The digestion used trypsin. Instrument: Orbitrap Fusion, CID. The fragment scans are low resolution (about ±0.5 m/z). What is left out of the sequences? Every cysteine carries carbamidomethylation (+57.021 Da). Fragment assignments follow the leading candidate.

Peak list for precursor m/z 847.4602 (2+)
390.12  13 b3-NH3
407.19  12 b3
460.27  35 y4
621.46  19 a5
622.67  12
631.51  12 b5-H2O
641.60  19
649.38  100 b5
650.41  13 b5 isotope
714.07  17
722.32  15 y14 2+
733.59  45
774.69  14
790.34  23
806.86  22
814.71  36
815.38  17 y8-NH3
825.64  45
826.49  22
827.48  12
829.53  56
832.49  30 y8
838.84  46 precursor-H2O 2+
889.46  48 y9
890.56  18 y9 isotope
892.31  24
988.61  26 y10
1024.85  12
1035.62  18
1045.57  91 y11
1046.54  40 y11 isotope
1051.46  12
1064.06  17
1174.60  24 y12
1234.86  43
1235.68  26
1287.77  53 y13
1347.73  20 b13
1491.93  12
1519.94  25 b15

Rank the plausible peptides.
YSRIEGVGSVGEITAR (0.99)